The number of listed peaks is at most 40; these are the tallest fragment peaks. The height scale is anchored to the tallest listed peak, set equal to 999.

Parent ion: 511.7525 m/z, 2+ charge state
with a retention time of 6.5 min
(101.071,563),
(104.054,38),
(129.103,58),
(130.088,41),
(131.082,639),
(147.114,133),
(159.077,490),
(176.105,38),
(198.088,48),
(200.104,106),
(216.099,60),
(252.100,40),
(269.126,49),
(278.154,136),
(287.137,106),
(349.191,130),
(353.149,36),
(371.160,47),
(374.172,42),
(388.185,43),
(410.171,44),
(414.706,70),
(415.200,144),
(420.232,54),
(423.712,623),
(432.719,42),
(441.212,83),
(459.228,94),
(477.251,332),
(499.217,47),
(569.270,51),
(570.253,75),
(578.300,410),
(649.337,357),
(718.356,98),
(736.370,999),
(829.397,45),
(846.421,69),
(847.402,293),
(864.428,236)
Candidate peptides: {"SAQSATGAAMK": "high, 99%"}
Mods: none
Molecular formula: C40H71N13O16S
Calculated monoisotopic mass: 1021.4862 Da
Precursor mass error: +4.1 ppm
Share of listed intensity explained: 90%
Cleavages seen: 9 of 10
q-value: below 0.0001
Source protein: Heterodisulfide reductase subunit A (C3Y92_17700, A0A4P6I4P8)
Order not shown by the fragments: S1-A2
Fragment matches:
147.114 → y1
278.154 → y2
349.191 → y3
420.232 → y4
477.251 → y5
578.300 → y6
649.337 → y7
736.370 → y8
864.428 → y9
432.719 → y9^2+
159.077 → b2
287.137 → b3
374.172 → b4
129.103 → y1-H2O
130.088 → y1-NH3
718.356 → y8-H2O
846.421 → y9-H2O
847.402 → y9-NH3
423.712 → y9-H2O^2+
459.228 → y10-H2O^2+
269.126 → b3-H2O
131.082 → a2
198.088 → int(QS-H2O)
200.104 → int(AQ)
216.099 → int(QS)
388.185 → int(QSAT)
101.071 → Imm-Q
104.054 → Imm-M

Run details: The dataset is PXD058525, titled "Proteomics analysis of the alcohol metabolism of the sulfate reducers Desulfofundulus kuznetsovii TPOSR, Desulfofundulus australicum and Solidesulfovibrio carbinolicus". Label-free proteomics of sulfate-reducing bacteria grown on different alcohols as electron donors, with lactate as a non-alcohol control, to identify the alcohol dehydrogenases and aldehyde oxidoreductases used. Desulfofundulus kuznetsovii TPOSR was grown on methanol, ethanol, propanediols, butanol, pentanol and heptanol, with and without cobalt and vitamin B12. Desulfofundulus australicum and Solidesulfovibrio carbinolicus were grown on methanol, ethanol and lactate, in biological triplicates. Sample details: material: cells; genotype: wild type; treatment: electron donor: ethanol; dose: 20 mM; medium: sulfate basal medium with cobalt and vitamin B12; time: mid-exponential phase. The digestion used trypsin. Spectra from Orbitrap Exploris 480, fragmentation method HCD.